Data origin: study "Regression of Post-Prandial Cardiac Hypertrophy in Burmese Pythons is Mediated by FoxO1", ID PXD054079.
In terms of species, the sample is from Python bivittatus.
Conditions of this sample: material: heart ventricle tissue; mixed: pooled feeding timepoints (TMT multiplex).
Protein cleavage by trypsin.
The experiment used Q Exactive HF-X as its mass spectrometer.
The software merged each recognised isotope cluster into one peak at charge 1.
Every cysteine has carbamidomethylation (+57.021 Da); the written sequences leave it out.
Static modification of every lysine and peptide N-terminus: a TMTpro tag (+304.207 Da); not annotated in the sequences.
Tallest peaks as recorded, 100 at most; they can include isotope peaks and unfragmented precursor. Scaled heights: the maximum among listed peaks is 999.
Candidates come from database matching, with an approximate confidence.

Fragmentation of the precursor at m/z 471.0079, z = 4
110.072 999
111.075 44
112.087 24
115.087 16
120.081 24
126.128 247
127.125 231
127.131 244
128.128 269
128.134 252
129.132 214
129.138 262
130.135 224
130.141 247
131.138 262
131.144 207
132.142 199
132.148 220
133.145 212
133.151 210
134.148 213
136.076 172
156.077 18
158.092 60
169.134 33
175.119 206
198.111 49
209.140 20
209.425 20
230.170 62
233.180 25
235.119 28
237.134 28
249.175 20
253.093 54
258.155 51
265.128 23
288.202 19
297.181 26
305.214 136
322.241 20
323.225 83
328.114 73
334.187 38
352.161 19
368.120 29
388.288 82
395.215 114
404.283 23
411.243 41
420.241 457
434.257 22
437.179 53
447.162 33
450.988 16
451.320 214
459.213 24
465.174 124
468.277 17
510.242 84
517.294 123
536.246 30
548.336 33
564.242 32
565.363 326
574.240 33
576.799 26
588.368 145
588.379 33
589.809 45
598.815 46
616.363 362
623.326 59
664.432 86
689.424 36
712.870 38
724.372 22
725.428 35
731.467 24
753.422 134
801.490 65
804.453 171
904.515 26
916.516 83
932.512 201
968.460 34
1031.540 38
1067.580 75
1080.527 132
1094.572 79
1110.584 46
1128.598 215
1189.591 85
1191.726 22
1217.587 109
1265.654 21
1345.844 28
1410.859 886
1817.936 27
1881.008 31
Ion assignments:
451.320,y1 +K
565.363,y2 +N
664.432,y3 +V
801.490,y4 +H
916.516,y5 +D
1031.540,y6 +N[Deamidated]
1128.598,y7 +P
1265.654,y8 +H
420.241,b1 +D
517.294,b2 +P
616.363,b3 +V
753.422,b4 +H
1080.527,b7 +PN[Deamidated]D
1217.587,b8 +H
548.336,y2-NH3
1110.584,y7-H2O
588.368,a3
725.428,a4
1189.591,a8
1881.008,p
209.140,int. VH-CO
235.119,int. HP
237.134,int. VH
253.093,int. DH
328.114,int. PN[Deamidated]D
334.187,int. PVH
352.161,int. DHV
368.120,int. N[Deamidated]DH
465.174,int. HPN[Deamidated]D
564.242,int. PN[Deamidated]DHV
110.072,imm(H)
305.214,tag ion
126.128,reporter ion
127.125,reporter ion
127.131,reporter ion
128.128,reporter ion
128.134,reporter ion
129.132,reporter ion
129.138,reporter ion
130.135,reporter ion
130.141,reporter ion
131.138,reporter ion
131.144,reporter ion
132.142,reporter ion
132.148,reporter ion
133.145,reporter ion
133.151,reporter ion
134.148,reporter ion
111.075,imm(H) 13C
Rank 1: DPVHPN[Deamidated]DHVNK
Chance of being right: 99%
Not ruled out: n/a
Theoretical neutral mass: 1880.0038 Da
Backbone bonds with an ion: 10 of 10
Source protein: Fumarate hydratase, mitochondrial (LOC103055568, A0A9F2RAL6)
Residues: 169-179
Protein's organism: Python bivittatus
Observed mass: 1880.002 Da
Order not shown by the fragments: none